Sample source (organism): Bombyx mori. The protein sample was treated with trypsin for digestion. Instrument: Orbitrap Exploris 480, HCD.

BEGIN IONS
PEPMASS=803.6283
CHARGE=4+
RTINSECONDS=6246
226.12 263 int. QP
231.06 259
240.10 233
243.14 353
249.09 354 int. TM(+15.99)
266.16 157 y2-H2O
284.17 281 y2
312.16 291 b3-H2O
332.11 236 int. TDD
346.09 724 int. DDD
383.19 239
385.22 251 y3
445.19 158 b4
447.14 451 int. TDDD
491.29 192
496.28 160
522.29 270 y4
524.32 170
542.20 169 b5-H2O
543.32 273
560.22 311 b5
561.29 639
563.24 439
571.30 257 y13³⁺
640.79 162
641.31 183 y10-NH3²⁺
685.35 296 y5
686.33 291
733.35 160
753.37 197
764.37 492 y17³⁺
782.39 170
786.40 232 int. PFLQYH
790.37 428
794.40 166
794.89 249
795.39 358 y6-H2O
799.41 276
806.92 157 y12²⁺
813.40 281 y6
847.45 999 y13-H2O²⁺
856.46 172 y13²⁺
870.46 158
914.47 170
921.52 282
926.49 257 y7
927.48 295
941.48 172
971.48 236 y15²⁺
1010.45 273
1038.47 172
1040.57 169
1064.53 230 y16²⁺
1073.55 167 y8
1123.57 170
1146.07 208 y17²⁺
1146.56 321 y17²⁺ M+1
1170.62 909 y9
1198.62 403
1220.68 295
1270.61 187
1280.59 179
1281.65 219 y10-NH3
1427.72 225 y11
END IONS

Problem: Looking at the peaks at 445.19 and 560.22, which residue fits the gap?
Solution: The gap comes to 115.03. The residue that fits is aspartate (D), residue mass 115.03.

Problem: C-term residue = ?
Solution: K, lysine.

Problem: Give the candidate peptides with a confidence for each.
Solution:
* ITDDDLTM(+15.99)YWDDVK(+57.02)EQPFLQYHTHK	good, 85%

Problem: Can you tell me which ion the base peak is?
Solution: The peak at m/z 847.45 is the ion y13-H2O²⁺, which here means the last 13 residues (VKEQPFLQYHTHK), charge 2+ after loss of water.

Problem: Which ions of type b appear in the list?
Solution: b4 and b5.

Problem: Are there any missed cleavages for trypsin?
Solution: Missed sites: 0.